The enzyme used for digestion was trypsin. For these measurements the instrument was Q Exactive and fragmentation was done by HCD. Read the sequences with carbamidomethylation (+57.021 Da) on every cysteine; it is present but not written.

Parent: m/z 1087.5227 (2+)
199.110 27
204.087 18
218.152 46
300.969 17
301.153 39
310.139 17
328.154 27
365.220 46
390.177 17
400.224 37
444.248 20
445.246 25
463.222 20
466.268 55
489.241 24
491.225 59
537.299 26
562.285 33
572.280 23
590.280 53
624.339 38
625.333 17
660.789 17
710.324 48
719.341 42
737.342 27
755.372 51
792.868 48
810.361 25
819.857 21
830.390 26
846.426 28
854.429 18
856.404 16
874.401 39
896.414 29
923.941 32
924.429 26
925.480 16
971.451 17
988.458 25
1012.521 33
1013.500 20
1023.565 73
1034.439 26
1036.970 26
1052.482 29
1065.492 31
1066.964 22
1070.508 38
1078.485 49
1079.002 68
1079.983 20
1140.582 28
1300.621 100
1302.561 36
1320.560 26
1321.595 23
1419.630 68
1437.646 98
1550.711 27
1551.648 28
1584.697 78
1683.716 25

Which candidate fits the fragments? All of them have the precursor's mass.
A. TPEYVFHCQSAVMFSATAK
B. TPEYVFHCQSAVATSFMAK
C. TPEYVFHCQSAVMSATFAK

Selected: C, TPEYVFHCQSAVMSATFAK. b and y ion matches: 24 for A, 23 for B and 27 for C.

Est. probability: 99%
Labelled peaks: 199.110 is b2, 218.152 is y2, 310.139 is b3-H2O, 328.154 is b3, 365.220 is y3, 466.268 is y4, 537.299 is y5, 562.285 is y11-NH3(2+), 572.280 is b5-H2O, 590.280 is b5, 624.339 is y6, 660.789 is b11(2+), 710.324 is b12(2+), 719.341 is y13(2+), 737.342 is b6, 755.372 is y7, 792.868 is y14(2+), 810.361 is b14-H2O(2+), 854.429 is y8, 856.404 is b7-H2O, 874.401 is b7, 923.941 is y16(2+), 925.480 is y9, 988.458 is y17(2+), 1012.521 is y10, 1034.439 is b8, 1036.970 is y18(2+), 1078.485 is prec-H2O(2+), 1079.002 is prec-NH3(2+), 1140.582 is y11, 1300.621 is y12, 1302.561 is b11-H2O, 1320.560 is b11, 1419.630 is b12, 1437.646 is y13